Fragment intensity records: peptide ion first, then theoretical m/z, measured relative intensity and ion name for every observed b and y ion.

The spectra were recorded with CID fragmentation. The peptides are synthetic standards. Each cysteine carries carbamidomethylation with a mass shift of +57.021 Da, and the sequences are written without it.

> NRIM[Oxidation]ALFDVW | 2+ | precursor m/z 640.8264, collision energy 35
205.097 : 158 y1
271.151 : 19 b2
304.166 : 45 y2
358.200 : 8 b6^2+
384.235 : 17 b3
419.193 : 61 y3
431.734 : 18 b7^2+
489.247 : 197 b8^2+
531.271 : 67 b4
538.781 : 999 b9^2+
566.261 : 123 y4
602.308 : 35 b5
679.345 : 16 y5
715.392 : 181 b6
750.382 : 26 y6
862.460 : 171 b7
897.417 : 12 y7
977.487 : 141 b8
1010.502 : 22 y8
1076.556 : 473 b9

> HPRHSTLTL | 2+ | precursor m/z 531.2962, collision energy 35
233.150 : 101 y2
235.119 : 144 b2
308.159 : 9 b5^2+
336.190 : 7 y6^2+
358.683 : 70 b6^2+
391.220 : 31 b3
414.240 : 18 y7^2+
415.225 : 404 b7^2+
447.281 : 67 y4
462.767 : 479 y8^2+
465.749 : 999 b8^2+
615.311 : 45 b5
671.372 : 169 y6
716.359 : 55 b6
827.473 : 145 y7
829.443 : 91 b7
924.526 : 223 y8
930.490 : 10 b8

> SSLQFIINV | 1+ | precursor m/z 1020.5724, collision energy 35
345.213 : 6 y3
416.214 : 19 b4
458.297 : 76 y4
563.282 : 149 b5
605.366 : 82 y5
676.366 : 691 b6
733.424 : 71 y6
789.451 : 999 b7
846.508 : 34 y7
903.493 : 715 b8
933.540 : 5 y8